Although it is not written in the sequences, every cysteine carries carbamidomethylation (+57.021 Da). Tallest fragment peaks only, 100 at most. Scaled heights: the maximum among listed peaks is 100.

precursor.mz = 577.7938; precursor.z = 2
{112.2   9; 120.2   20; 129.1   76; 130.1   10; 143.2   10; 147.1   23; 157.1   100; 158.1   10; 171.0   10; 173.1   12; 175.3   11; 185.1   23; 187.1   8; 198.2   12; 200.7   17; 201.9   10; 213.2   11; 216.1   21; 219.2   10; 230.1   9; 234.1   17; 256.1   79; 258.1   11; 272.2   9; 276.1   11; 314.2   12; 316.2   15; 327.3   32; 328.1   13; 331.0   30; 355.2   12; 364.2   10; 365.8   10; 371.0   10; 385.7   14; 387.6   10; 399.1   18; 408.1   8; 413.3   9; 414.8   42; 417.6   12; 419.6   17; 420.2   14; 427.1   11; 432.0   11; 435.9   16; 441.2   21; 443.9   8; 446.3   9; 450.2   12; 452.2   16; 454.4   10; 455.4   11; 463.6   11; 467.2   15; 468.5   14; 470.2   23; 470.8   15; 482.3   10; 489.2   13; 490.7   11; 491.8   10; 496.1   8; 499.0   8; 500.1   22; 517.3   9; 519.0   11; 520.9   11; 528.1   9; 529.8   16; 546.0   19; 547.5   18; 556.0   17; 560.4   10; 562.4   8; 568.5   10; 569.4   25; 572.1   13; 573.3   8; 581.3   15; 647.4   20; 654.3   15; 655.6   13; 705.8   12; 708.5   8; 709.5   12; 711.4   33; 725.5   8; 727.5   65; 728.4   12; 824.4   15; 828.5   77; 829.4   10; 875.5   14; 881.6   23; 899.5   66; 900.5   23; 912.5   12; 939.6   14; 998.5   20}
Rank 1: [+43.0058]-LVATGAEGHEK
Match probability: 0.90
Could also be: none close
PTMs: carbamylation on the N-terminus
Calculated monoisotopic mass: 1153.5728 Da
Precursor error: +0.3 ppm
Bond coverage: 6 of 10
Observed mass: 1153.573 Da
Order not fixed by the main ion series: G5-G8, H9-E10
Explained peaks:
| m/z | ion |
|---|---|
| 129.1 | a(1) |
| 147.1 | y(1) |
| 157.1 | b(1) |
| 256.1 | b(2) |
| 327.3 | b(3) |
| 413.3 | y(3) |
| 414.8 | y(8)++ |
| 452.2 | y(4)-H2O |
| 581.3 | y(5)-H2O |
| 727.5 | y(7) |
| 728.4 | y(7) 13C |
| 828.5 | y(8) |
| 829.4 | y(8) 13C |
| 899.5 | y(9) |
| 900.5 | y(9) 13C |
| 998.5 | y(10) |

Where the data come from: The sample was obtained from Methylorubrum extorquens PA1. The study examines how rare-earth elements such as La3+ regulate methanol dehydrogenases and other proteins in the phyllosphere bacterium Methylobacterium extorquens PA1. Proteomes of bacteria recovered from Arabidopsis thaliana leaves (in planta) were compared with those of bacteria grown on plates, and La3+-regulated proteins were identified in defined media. Sample details: strain: PA1; material: bacterial cells. Proteolysis: trypsin. The mass spectrometer used was Orbitrap Fusion, with HCD as the fragmentation method. Fragment m/z values are accurate only to about 0.5.